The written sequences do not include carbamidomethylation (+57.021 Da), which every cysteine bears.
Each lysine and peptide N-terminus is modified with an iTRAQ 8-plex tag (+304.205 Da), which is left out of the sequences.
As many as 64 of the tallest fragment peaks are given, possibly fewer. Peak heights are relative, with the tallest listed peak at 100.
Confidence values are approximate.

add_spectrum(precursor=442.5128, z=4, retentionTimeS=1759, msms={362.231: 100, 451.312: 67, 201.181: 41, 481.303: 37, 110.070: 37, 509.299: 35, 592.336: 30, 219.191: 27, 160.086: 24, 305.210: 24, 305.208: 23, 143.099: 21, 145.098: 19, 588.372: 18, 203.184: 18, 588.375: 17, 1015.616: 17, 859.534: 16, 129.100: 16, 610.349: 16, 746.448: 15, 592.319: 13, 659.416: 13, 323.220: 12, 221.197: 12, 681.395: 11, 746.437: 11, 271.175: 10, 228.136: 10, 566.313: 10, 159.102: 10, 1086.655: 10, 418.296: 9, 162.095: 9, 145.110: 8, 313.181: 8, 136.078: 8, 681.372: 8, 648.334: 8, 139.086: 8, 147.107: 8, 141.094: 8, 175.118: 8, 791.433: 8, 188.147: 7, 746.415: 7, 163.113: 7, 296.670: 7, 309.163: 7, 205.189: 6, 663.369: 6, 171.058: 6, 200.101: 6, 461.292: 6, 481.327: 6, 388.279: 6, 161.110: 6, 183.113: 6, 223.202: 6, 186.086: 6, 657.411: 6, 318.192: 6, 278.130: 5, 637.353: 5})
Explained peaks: y1 at 451.312, y2 at 588.375, y3 at 659.416, y4 at 746.448, y5 at 859.534, y7 at 1015.616, y8 at 1086.655, b1 at 362.231, b2 at 509.299, b3 at 610.349, b4 at 681.395, b3-18 at 592.336, b4-18 at 663.369, b6-18 at 791.433, a2 at 481.303, internal AAG at 200.101, imm H at 110.070, tag ion at 305.210
Shortlist:
- GFTAAGVLSAHK (99%)
Formula: C66[13C]14H131N21[15N]2O21; Calculated mass: 1766.0300 Da; Explained intensity: 48%; Bond coverage: 10 of 11; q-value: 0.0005; Protein match: Pyrroline-5-carboxylate reductase 2 (Pycr2, Q922Q4); Observed mass: 1766.022 Da

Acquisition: The sample was obtained from Mus musculus. Sample details: material: cultured fibroblast cells; time: 24 h treatment; medium: DMEM with 10% fetal bovine serum; mixed in run: normal NIH-3T3 and Ras-transformed NIH-3T3 cells treated with vehicle (DMSO), geldanamycin, PU-H71 or pochoxime A. The proteins had been digested by trypsin. For these measurements the instrument was TripleTOF 5600.